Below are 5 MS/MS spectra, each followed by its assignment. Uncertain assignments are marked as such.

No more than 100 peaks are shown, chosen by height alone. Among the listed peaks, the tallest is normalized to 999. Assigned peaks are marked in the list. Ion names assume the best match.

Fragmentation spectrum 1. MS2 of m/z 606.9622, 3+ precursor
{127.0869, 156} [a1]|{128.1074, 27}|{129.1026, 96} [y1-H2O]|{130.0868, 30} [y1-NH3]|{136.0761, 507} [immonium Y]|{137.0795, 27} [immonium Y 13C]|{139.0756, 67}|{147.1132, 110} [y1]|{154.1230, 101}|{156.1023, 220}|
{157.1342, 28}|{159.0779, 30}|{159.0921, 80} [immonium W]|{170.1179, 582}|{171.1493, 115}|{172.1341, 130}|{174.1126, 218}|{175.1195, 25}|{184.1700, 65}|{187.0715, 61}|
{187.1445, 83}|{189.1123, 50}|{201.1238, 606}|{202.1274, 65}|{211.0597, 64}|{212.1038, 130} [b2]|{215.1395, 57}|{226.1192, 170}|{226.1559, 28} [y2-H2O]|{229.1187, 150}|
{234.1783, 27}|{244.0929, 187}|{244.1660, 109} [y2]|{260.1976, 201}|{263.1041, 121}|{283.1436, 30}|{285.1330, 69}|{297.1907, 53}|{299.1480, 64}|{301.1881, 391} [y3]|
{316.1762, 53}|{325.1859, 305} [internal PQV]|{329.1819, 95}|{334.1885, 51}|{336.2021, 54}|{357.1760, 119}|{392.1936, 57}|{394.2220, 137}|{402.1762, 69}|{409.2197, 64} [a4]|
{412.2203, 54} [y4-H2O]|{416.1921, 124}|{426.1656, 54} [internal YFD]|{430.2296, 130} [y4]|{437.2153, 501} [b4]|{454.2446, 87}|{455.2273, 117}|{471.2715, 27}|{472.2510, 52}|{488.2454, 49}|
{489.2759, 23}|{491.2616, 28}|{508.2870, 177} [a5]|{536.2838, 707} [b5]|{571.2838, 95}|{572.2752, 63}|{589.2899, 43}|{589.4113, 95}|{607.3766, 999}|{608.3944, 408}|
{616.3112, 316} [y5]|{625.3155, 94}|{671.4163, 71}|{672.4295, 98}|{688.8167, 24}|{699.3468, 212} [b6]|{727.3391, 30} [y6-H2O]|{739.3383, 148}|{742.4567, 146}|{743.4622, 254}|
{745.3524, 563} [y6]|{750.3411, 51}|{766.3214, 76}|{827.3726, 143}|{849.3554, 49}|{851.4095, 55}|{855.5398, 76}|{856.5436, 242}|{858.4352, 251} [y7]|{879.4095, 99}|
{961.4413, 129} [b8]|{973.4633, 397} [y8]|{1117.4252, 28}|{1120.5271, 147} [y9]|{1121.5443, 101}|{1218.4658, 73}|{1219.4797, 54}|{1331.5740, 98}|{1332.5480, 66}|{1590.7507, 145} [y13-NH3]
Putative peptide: (cam)-PGPQVYFDIEWEGPK
ID confidence: likely
Precursor neutral mass: 1817.865 Da

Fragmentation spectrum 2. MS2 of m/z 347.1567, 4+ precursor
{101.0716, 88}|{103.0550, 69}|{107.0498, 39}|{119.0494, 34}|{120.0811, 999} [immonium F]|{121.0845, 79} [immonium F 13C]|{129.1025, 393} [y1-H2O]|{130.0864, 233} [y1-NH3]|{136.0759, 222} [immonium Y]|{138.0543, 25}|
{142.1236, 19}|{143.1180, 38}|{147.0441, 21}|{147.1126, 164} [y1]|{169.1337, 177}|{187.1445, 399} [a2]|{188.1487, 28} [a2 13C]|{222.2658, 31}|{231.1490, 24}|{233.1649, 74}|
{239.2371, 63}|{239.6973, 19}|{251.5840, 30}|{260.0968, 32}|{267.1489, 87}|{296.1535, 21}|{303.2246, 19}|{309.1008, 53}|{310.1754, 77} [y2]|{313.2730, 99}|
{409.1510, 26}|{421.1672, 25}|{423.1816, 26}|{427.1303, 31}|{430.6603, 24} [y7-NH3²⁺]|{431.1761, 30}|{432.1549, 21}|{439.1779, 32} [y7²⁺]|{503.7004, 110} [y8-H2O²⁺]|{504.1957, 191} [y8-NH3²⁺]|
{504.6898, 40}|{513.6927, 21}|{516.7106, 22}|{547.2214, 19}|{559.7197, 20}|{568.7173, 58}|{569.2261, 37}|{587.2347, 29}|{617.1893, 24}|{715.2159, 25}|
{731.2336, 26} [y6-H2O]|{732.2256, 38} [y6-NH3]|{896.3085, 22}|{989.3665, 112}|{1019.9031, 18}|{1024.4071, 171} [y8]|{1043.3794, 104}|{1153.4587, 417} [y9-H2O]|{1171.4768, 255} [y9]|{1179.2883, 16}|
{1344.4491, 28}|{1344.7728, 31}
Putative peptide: TIFFKDDGNYK plus a calcium ion in place of two protons (+37.947 Da), site not determined
ID confidence: very likely
Protein match: Green fluorescent protein (GFP, P42212); Location: 97-107; Precursor neutral mass: 1384.598 Da

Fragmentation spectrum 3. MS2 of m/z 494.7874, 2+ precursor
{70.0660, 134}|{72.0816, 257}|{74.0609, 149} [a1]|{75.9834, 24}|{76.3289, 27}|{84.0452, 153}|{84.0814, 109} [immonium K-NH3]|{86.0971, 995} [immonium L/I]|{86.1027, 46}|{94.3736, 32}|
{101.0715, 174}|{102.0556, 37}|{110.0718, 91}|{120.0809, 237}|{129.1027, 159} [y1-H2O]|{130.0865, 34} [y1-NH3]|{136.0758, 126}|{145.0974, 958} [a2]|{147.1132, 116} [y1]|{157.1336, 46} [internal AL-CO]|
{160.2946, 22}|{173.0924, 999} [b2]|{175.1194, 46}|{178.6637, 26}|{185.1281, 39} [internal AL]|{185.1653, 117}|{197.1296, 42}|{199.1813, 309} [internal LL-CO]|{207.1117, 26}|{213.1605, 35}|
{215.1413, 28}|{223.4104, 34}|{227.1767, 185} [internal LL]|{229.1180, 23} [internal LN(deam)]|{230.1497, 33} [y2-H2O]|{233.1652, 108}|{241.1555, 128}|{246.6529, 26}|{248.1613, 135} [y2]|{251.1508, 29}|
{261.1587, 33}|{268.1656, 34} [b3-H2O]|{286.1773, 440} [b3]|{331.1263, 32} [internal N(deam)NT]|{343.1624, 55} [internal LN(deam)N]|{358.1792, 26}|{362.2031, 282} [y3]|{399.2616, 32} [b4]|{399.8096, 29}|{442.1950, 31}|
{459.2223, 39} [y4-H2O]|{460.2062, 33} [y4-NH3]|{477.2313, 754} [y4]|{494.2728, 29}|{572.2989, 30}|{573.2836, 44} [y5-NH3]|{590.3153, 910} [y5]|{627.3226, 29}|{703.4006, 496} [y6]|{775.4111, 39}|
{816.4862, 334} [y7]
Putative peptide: TALLLN(deam)NTK
ID confidence: very likely
Lower-ranked matches: TALLLNN(deam)TK, long shot
The peaks do not settle the modification site.
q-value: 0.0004; Protein match: RRM domain-containing protein (BJF96_g6630, A0A2J8E3J2); Location: 56-64; Precursor neutral mass: 987.560 Da; Order taken from the database: T1-A2

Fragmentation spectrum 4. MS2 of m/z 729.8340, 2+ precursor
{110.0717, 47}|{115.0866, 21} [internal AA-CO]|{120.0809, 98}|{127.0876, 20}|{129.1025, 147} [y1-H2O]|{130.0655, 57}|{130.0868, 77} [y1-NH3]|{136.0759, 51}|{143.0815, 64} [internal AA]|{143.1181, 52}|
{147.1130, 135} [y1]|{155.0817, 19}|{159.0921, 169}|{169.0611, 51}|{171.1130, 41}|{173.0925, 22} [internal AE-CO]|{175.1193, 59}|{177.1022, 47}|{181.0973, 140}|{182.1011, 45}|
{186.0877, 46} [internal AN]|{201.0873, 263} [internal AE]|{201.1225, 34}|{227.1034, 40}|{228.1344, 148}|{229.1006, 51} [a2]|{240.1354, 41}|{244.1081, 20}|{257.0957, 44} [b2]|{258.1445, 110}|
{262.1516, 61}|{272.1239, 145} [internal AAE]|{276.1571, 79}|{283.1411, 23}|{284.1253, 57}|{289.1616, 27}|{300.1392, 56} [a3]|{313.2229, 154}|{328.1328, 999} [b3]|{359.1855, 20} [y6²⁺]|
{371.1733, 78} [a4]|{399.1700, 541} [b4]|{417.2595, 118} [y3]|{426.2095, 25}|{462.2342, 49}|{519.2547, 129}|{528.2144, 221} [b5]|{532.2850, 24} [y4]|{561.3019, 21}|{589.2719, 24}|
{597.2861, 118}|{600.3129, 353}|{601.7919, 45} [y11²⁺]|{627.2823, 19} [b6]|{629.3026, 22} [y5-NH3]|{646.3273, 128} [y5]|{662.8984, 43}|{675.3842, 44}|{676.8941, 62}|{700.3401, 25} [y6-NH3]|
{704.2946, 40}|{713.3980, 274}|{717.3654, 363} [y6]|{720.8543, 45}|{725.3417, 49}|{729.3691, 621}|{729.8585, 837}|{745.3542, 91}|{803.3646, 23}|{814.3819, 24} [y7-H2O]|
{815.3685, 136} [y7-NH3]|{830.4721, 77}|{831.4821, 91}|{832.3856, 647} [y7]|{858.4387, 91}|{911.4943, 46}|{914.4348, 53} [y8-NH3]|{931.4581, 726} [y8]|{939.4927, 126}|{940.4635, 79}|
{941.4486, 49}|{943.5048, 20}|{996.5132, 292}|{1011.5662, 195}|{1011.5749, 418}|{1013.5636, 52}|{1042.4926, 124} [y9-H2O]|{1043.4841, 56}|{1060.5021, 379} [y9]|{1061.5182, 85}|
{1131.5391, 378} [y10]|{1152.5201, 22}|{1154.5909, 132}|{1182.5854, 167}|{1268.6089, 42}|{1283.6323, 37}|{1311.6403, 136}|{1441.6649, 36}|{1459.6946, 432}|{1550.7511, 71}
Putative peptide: C(pyrocam)LAAEVDANDRNK
ID confidence: likely
Precursor neutral mass: 1457.653 Da

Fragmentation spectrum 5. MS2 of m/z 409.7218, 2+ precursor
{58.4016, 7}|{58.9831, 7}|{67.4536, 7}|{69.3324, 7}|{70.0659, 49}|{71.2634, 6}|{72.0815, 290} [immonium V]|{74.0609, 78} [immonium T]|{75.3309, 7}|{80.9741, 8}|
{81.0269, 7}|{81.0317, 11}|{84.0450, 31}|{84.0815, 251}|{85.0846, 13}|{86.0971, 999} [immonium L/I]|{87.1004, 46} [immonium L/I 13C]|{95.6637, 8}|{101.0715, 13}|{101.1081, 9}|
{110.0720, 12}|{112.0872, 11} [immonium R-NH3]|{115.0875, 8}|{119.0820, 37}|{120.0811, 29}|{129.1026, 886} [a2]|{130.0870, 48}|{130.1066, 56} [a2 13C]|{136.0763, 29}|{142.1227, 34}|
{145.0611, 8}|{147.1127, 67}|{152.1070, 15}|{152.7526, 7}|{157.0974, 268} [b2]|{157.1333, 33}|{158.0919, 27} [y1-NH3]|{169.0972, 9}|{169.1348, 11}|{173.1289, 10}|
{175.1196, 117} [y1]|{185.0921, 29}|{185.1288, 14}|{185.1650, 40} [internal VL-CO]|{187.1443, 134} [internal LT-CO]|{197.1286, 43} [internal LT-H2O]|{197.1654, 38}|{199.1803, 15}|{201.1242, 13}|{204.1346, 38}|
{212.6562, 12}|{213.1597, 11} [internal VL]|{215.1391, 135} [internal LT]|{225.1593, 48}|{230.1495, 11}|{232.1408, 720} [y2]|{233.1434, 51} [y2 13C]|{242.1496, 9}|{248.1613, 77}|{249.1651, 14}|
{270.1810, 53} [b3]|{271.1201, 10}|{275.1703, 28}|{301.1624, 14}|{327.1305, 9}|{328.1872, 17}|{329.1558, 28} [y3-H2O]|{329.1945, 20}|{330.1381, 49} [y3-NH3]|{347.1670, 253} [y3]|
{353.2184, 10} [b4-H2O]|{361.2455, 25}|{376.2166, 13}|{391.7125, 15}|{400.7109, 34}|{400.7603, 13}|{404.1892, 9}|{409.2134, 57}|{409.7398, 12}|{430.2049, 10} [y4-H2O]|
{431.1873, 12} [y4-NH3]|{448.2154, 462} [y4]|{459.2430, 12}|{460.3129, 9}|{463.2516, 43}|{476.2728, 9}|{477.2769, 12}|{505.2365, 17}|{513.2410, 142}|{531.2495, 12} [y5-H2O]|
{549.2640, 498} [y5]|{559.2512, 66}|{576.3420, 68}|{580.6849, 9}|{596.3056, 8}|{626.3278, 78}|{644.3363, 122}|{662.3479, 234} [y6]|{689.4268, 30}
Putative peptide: GVLTTN(deam)GR
ID confidence: near certain
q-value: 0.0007; Precursor neutral mass: 817.429 Da; Order taken from the database: G1-V2

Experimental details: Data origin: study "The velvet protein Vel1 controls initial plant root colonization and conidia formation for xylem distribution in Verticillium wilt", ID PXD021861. The sample derives from Verticillium dahliae JR2. Peptides were generated by digestion with trypsin. The spectra were recorded on Q Exactive HF. Note that fragments of known charge are reported as if singly charged.